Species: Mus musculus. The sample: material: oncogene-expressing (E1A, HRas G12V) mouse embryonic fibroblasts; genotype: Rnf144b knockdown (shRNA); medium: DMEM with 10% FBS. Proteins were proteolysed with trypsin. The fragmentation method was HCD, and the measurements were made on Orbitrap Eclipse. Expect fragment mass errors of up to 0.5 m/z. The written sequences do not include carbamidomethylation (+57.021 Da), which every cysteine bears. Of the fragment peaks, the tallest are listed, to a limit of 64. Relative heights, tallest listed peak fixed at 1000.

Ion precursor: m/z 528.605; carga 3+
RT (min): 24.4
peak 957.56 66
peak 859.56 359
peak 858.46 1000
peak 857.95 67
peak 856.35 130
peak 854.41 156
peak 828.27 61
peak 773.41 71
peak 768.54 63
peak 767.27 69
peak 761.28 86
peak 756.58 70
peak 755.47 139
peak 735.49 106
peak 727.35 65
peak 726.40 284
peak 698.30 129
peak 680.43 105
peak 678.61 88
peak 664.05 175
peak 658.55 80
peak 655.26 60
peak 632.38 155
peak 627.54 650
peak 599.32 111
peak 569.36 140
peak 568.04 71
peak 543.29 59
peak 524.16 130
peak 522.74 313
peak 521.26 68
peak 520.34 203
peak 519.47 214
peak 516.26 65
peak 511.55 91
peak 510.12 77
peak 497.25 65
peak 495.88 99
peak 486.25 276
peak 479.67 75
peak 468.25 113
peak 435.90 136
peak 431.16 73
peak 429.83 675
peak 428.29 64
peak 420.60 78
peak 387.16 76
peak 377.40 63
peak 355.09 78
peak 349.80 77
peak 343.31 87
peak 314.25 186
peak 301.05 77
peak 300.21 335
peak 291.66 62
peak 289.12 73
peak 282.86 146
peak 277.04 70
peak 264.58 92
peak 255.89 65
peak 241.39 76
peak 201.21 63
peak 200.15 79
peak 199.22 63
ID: ERNQVVPESDSPVK, 0.99
Modifications: none
Formula: C66H110N20O25
Calculated monoisotopic mass: 1582.7951 Da
Intensity explained: 45%
Protein match: DNA ligase 1 (Lig1, P37913)
Organism: Mus musculus
Precursor neutral mass: 1582.793 Da
Stretches of unproven order: E1-Q4, S9-S11, P12-K14
Peak identities: y3 at 343.31, y6 at 632.38, y7 at 761.28, y8 at 858.46, y8^2+ at 429.83, y9 at 957.56, b4^2+ at 264.58, b5 at 627.54, b5^2+ at 314.25, b6 at 726.40, a5 at 599.32, precursor-H2O^3+ at 522.74, b6 M+1 at 727.35, y8 M+1 at 859.56